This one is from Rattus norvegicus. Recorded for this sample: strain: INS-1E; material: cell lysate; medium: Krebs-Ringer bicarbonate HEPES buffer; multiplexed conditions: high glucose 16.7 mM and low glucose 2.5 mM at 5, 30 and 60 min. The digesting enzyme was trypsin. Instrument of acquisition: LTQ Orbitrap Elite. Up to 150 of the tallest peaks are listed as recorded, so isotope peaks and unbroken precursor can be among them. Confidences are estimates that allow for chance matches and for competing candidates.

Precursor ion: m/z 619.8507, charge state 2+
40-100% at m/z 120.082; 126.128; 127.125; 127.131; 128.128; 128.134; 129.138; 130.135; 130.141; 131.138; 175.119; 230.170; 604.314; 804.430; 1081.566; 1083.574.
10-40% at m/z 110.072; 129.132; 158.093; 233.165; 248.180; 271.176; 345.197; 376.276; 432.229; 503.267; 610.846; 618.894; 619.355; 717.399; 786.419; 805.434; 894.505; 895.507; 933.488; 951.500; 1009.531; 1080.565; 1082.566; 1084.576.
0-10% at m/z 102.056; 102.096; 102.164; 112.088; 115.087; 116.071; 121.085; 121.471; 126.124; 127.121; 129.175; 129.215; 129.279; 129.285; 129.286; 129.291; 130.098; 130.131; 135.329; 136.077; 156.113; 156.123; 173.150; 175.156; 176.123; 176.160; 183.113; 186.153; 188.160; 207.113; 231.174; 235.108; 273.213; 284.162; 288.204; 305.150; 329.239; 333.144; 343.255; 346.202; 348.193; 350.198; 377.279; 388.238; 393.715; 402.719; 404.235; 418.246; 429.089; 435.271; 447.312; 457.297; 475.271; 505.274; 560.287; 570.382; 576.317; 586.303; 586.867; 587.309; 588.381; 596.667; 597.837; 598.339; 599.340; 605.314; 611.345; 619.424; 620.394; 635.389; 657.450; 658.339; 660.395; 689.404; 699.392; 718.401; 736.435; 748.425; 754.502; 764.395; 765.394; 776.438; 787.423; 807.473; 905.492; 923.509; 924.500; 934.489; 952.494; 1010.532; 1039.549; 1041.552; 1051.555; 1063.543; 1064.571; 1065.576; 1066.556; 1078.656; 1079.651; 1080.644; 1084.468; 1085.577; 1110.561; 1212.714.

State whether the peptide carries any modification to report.
Yes, as follows: a TMT 6/10/11-plex tag on the N-terminus.

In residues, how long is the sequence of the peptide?
The peptide has 9 residues.

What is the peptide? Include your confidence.
- [TMT6plex]-DSATLSFLR, very strong

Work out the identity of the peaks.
{"175.119": "y1", "288.204": "y2", "435.271": "y3", "635.389": "y5", "736.435": "y6", "807.473": "y7", "894.505": "y8", "345.197": "b1", "432.229": "b2", "503.267": "b3", "604.314": "b4", "717.399": "b5", "804.430": "b6", "951.500": "b7", "158.093": "y1-NH3", "271.176": "y2-NH3", "418.246": "y3-NH3", "505.274": "y4-NH3", "586.303": "b4-H2O", "699.392": "b5-H2O", "786.419": "b6-H2O", "933.488": "b7-H2O", "475.271": "a3", "576.317": "a4", "689.404": "a5", "776.438": "a6", "923.509": "a7", "610.846": "p-H2O++", "207.113": "internal SF-CO", "235.108": "internal SF", "348.193": "internal LSF", "112.088": "R-NH3 immonium", "120.082": "F immonium", "230.170": "intact tag", "126.124": "tag reporter", "126.128": "tag reporter", "127.121": "tag reporter", "127.125": "tag reporter", "127.131": "tag reporter", "128.128": "tag reporter", "128.134": "tag reporter", "129.132": "tag reporter", "129.138": "tag reporter", "130.131": "tag reporter", "130.135": "tag reporter", "130.141": "tag reporter", "131.138": "tag reporter", "121.085": "F immonium M+1", "176.123": "y1 M+1", "231.174": "intact tag M+1", "346.202": "b1 M+1", "587.309": "b4-H2O M+1", "605.314": "b4 M+1", "611.345": "p-H2O++ M+1", "718.401": "b5 M+1", "787.423": "b6-H2O M+1", "805.434": "b6 M+1", "895.507": "y8 M+1", "934.489": "b7-H2O M+1"}

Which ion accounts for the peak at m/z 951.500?
Assignment for m/z 951.500: b7, i.e. the first 7 residues (DSATLSF), charge 1+.

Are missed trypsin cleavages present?
No.

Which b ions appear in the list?
b1, b2, b3, b4, b5, b6 and b7.